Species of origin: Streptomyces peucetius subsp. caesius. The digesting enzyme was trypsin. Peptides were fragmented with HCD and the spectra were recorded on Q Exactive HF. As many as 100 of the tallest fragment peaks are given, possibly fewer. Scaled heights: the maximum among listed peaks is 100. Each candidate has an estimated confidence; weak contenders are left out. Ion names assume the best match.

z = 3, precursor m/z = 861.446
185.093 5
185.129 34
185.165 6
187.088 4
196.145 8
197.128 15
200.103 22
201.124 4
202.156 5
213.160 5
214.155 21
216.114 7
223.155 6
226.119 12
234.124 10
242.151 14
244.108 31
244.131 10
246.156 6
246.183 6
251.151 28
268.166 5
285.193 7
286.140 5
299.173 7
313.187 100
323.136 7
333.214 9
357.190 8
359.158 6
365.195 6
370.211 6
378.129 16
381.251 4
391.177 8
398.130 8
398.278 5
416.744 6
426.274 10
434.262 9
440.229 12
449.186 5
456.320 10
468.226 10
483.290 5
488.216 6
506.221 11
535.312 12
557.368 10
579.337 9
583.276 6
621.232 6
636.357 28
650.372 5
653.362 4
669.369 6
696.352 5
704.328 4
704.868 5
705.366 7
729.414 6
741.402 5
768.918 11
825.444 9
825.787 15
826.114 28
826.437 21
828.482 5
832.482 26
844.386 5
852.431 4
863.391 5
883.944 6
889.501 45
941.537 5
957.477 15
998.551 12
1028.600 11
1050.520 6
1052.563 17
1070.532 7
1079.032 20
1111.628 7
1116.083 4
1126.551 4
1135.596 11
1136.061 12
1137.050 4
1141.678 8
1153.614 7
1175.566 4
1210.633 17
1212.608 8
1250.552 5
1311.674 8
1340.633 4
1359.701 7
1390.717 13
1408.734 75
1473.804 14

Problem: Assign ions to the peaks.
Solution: 185.129 b2, 197.128 int PV, 200.103 int AQ, 201.124 int VT, 214.155 int QI-CO, 216.114 int GW-CO, 242.151 int QI, 244.108 int GW, 244.131 int DK, 246.183 y2, 285.193 a3, 299.173 int QIG, 313.187 b3, 333.214 y3, 357.190 int IGW, 359.158 int DDK, 370.211 int AQIG, 378.129 int FDD, 391.177 int GWF, 398.278 a4, 416.744 y8(2+), 426.274 b4, 434.262 y4, 449.186 int WFD, 483.290 b5, 506.221 int FDDK, 535.312 y5, 636.357 y6, 669.369 b6, 696.352 y14-NH3(2+), 704.868 y14(2+), 705.366 y14(2+) 13C, 768.918 y15(2+), 826.437 y16(2+), 832.482 y8, 883.944 y17(2+), 889.501 y9, 957.477 y18(2+), 1050.520 y19(2+), 1052.563 y10, 1079.032 y20(2+), 1135.596 y11-H2O, 1153.614 y11, 1210.633 y12, 1311.674 y13, 1390.717 y14-H2O, 1408.734 y14

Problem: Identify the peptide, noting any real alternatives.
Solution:
1. LAQIGWFDDKPTGTYGPVTTTSVK (confidence 99%)

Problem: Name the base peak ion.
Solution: Assignment for m/z 313.187: b3, i.e. the first 3 residues (LAQ), charge 1+.